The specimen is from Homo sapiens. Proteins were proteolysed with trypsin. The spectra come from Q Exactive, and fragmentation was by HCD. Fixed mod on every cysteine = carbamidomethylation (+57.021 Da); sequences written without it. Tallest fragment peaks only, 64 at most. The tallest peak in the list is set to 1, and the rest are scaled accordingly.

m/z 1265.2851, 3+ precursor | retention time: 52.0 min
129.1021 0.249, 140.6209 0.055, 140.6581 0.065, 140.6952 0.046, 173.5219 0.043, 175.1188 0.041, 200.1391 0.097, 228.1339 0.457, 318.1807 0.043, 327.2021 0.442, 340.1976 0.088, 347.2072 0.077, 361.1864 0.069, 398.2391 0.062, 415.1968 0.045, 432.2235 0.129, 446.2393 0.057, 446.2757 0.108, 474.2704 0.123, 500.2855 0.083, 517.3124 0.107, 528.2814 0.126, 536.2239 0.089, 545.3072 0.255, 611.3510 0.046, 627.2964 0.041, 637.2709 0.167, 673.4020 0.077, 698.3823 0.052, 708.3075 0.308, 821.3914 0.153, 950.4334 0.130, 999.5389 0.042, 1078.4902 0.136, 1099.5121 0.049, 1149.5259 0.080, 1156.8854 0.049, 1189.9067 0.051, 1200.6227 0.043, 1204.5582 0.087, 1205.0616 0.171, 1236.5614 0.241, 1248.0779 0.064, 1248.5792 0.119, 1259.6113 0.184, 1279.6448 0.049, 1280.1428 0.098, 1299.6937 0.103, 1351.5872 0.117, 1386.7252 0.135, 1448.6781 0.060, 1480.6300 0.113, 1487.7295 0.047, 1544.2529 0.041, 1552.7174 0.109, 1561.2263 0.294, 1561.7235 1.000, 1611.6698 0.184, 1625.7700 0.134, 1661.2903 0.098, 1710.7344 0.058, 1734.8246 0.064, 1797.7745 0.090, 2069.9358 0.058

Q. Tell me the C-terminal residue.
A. The residue is arginine (R).

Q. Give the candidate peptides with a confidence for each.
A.
#1 LNVFAKPEATEVSPNKGTLSVMEDSAQEIATCNSR, confident, 99%

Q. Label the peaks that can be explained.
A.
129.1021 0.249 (?), 140.6209 0.055 (?), 140.6581 0.065 (?), 140.6952 0.046 (?), 173.5219 0.043 (?), 175.1188 0.041 (y1), 200.1391 0.097 (a2), 228.1339 0.457 (b2), 318.1807 0.043 (internal VFA), 327.2021 0.442 (b3), 340.1976 0.088 (internal PNK), 347.2072 0.077 (internal FAK), 361.1864 0.069 (internal NVF), 398.2391 0.062 (?), 415.1968 0.045 (?), 432.2235 0.129 (internal NVFA), 446.2393 0.057 (?), 446.2757 0.108 (a4), 474.2704 0.123 (b4), 500.2855 0.083 (?), 517.3124 0.107 (a5), 528.2814 0.126 (b5-17), 536.2239 0.089 (y4), 545.3072 0.255 (b5), 611.3510 0.046 (internal PNKGTL), 627.2964 0.041 (internal PEATEV), 637.2709 0.167 (y5), 673.4020 0.077 (b6), 698.3823 0.052 (?), 708.3075 0.308 (y6), 821.3914 0.153 (y7), 950.4334 0.130 (y8), 999.5389 0.042 (?), 1078.4902 0.136 (y9), 1099.5121 0.049 (?), 1149.5259 0.080 (y10), 1156.8854 0.049 (?), 1189.9067 0.051 (?), 1200.6227 0.043 (b11), 1204.5582 0.087 (y22^2), 1205.0616 0.171 (y22^2 13C), 1236.5614 0.241 (y11), 1248.0779 0.064 (y23^2), 1248.5792 0.119 (y23^2 13C), 1259.6113 0.184 (parent-17^3), 1279.6448 0.049 (b24^2), 1280.1428 0.098 (b24^2 13C), 1299.6937 0.103 (b12), 1351.5872 0.117 (y12), 1386.7252 0.135 (b13), 1448.6781 0.060 (?), 1480.6300 0.113 (y13), 1487.7295 0.047 (?), 1544.2529 0.041 (?), 1552.7174 0.109 (y29-17^2), 1561.2263 0.294 (y29^2), 1561.7235 1.000 (y29^2 13C), 1611.6698 0.184 (y14), 1625.7700 0.134 (?), 1661.2903 0.098 (?), 1710.7344 0.058 (y15), 1734.8246 0.064 (?), 1797.7745 0.090 (y16), 2069.9358 0.058 (?)

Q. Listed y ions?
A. y1, y4, y5, y6, y7, y8, y9, y10, y11, y12, y13, y14, y15, y16, y22, y23 and y29.